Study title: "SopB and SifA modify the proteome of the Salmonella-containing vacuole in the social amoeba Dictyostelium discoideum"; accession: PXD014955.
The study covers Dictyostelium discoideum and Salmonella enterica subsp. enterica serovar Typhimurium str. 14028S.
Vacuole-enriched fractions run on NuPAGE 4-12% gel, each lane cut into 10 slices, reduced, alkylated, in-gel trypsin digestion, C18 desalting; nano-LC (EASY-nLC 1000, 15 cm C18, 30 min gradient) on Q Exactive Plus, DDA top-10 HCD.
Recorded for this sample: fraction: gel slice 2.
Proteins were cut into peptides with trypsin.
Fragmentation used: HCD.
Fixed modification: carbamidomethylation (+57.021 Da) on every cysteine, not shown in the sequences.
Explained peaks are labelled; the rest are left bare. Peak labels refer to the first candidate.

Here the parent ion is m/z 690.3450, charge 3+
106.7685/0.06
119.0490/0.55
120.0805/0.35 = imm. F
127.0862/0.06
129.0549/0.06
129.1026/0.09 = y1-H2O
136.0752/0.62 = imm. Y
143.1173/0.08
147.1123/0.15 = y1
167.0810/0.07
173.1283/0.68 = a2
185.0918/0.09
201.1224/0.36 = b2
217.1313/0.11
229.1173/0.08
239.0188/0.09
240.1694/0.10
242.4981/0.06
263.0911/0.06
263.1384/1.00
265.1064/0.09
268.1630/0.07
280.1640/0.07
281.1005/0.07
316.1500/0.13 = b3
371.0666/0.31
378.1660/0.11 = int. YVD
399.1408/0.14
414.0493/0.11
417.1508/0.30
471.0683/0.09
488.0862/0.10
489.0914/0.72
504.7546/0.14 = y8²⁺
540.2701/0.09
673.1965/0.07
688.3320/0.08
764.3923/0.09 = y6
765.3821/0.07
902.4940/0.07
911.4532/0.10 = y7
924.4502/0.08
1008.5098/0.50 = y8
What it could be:
1. SIDAPSIYVDPFENNFIK (90%)
PTMs: none
Formula: C96H141N21O30
Precursor mass error: -1.0 ppm
Explained intensity: 40%
Bond coverage: 6 of 17
Neutral mass: 2068.013 Da
Order not fixed by the main ion series: S1-I2, A4-D10, E13-I17